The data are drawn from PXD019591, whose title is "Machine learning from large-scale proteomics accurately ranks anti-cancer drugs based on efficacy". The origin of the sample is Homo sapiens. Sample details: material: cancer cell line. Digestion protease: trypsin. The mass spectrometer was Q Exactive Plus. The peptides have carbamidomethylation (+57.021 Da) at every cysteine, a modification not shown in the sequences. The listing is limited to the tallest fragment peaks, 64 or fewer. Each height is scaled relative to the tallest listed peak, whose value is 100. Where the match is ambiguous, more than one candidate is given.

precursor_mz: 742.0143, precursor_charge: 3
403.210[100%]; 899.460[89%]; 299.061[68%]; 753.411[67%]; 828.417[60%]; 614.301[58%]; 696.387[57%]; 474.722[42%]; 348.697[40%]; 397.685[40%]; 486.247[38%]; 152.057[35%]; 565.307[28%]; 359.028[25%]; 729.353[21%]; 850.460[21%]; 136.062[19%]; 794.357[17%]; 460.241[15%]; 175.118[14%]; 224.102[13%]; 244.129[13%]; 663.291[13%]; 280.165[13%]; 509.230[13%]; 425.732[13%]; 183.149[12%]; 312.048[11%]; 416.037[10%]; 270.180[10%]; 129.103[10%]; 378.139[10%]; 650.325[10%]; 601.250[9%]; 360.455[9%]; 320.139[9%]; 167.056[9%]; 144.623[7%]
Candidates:
1. KDEWGLVAPIS[Phospho]PGPLT[Phospho]PMR: 0.99
Modifications: phosphorylation on S11 and phosphorylation on T16; Elemental formula: C94H152N24O32P2S; Theoretical neutral mass: 2223.0200 Da; Error: +0.5 ppm; Share of listed intensity explained: 70%; Protein's organism: Homo sapiens
Identified fragments: 175.118 y1 | 244.129 b2 | 270.180 GLV internal | 348.697 y6-H3PO4^2+ | 378.139 PIS[Phospho] internal | 397.685 y6^2+ | 403.210 y3 | 425.732 y8-H3PO4^2+ | 474.722 y8^2+ | 486.247 y4-H3PO4 | 509.230 y9-H3PO4^2+ | 614.301 y11-H3PO4^2+ | 663.291 y11^2+ | 696.387 y6-H3PO4 | 729.353 b6 | 753.411 y7-H3PO4 | 794.357 y6 | 828.417 b7 | 850.460 y8-H3PO4 | 899.460 b8